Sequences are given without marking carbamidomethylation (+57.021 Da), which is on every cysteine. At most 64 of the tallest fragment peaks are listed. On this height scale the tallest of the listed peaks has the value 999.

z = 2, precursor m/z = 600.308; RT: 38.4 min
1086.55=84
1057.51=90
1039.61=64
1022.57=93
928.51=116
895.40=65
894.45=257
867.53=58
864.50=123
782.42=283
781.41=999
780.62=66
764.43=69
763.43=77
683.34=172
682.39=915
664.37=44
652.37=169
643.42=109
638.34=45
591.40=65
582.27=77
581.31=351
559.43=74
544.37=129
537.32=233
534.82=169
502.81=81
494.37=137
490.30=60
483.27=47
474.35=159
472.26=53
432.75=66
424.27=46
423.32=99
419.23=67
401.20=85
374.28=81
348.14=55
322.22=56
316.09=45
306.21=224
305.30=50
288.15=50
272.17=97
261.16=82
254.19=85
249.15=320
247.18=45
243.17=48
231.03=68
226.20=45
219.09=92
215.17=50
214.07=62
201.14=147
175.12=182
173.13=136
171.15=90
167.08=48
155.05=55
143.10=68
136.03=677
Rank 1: LGTM(ox)VTSATFR (0.99)
Modifications: oxidation on M4
Chemical formula: C51H86N14O17S
Theoretical neutral mass: 1198.6016 Da
Backbone bonds with an ion: 10 of 10
From protein: Monooxygenase (MSMEG_0702, A0QQC1)
Residues: 69-79
Species: Mycolicibacterium smegmatis
Residues the ladder does not order: none
Annotated peaks: {"a2": 143.10, "b2": 171.15, "y1": 175.12, "b3-H2O": 254.19, "b3": 272.17, "y2": 322.22, "b4-H2O": 401.20, "b4": 419.23, "y3": 423.32, "a5": 490.30, "y4": 494.37, "y10-H2O++": 534.82, "y5": 581.31, "y5 isotope": 582.27, "y6-H2O": 664.37, "y6": 682.39, "y6 isotope": 683.34, "y7-H2O": 763.43, "y7": 781.41, "y7 isotope": 782.42, "y8": 928.51, "y10": 1086.55}

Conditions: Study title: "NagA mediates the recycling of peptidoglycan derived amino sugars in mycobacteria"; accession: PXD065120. Sampled organism(s): Mycolicibacterium smegmatis. Experimental condition: material: whole cells; medium: Middlebrook 7H9; time: mid-exponential phase (OD600 0.8); genotype: wild type. The protease here was trypsin. What were the spectra measured on? Orbitrap Fusion. Expect fragment mass errors of up to 0.5 m/z.